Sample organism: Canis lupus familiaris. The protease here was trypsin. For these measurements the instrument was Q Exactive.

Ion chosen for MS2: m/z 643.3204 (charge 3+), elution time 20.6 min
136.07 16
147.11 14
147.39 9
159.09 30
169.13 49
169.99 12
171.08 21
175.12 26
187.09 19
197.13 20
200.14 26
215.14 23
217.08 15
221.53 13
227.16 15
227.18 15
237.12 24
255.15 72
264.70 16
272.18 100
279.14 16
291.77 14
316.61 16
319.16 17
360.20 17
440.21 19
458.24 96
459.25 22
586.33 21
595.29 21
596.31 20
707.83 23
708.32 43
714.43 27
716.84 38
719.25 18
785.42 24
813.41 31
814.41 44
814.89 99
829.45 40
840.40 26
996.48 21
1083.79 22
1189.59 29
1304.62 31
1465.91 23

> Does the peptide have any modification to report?
No modification to report.

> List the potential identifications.
WLPVQDSGSEDKKPGER
Reliability: 99%
Other possibilities: none in contention

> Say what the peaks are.
175.12 = y1 | 458.24 = y4 | 586.33 = y5 | 714.43 = y6 | 829.45 = y7 | 1189.59 = y11 | 595.29 = y11^2 | 1304.62 = y12 | 716.84 = y13^2 | 814.89 = y15^2 | 707.83 = y13-H2O^2 | 708.32 = y13-NH3^2 | 272.18 = a2 | 169.13 = int PV-CO | 197.13 = int PV | 159.09 = imm W